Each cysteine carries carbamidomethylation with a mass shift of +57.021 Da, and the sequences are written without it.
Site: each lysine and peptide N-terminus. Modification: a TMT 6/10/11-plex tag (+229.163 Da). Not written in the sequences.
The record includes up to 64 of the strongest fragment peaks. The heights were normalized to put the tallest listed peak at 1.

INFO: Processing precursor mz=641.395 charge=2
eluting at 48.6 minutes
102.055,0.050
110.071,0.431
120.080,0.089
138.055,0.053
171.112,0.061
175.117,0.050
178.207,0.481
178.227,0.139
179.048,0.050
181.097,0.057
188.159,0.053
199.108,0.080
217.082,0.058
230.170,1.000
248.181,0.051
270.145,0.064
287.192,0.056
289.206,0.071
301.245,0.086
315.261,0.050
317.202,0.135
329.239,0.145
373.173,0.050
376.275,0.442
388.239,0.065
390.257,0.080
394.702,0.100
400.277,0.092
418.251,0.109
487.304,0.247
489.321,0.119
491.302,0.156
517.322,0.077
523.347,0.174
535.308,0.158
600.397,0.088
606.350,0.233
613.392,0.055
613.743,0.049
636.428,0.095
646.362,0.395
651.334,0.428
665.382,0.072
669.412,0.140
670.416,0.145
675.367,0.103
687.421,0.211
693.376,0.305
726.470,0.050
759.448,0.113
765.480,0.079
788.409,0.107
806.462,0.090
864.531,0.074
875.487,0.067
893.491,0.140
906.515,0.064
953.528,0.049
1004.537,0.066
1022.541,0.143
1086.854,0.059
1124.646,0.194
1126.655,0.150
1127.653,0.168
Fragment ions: 376.275 = y1 +K, 523.347 = y2 +F, 636.428 = y3 +I, 765.480 = y4 +E, 864.531 = y5 +V, 317.202 = b1 +S, 418.251 = b2 +T, 517.322 = b3 +V, 646.362 = b4 +E, 759.448 = b5 +I, 906.515 = b6 +F, 289.206 = a1, 390.257 = a2, 489.321 = a3, 102.055 = imm. E, 120.080 = imm. F, 230.170 = intact tag
Rank 1: STVEIFK
Reliability: secure
Elemental formula: C54[13C]8H102N10[15N]2O16
Bonds covered: 6 of 6
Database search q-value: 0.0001
Precursor neutral mass: 1280.775 Da
Order not fixed by the main ion series: none

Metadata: This sample is of Mus musculus origin. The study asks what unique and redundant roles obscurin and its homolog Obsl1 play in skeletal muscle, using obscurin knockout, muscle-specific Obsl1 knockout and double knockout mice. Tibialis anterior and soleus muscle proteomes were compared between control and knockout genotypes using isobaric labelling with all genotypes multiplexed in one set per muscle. Sample details: run type: fraction series; material: tibialis anterior muscle. Proteins were cut into peptides with trypsin. Data were collected with HCD fragmentation on LTQ Orbitrap Elite.